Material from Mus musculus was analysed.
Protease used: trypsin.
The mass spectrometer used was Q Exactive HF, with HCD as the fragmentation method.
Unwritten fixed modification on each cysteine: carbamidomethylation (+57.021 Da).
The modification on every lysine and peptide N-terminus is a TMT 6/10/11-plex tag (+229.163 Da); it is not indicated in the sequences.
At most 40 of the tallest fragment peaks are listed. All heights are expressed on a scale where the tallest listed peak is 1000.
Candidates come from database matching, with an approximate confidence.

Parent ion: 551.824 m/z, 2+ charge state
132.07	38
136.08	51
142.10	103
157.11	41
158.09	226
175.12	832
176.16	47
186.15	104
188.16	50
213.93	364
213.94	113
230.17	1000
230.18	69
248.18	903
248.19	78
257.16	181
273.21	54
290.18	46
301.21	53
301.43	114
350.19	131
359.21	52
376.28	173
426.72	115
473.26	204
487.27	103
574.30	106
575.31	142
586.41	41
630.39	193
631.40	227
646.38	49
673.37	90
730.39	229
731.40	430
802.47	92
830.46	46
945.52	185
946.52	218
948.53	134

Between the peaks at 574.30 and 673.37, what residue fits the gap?
Observed difference: 99.07. Matching residue: valine (V). Residue mass: 99.07.

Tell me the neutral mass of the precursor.
1101.633 Da, which is the difference m/z − 1.00728 multiplied by 2.

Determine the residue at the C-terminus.
R (arginine).

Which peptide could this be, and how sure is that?
AGDTVGVVR
Confidence: 99%
Lower-ranked matches: nothing close

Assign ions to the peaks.
157.11 -> y1-H2O, 158.09 -> y1-NH3, 175.12 -> y1, 230.17 -> whole tag, 257.16 -> y2-NH3, 273.21 -> a1, 301.21 -> b1, 473.26 -> b3, 574.30 -> b4, 630.39 -> y6, 673.37 -> b5, 730.39 -> b6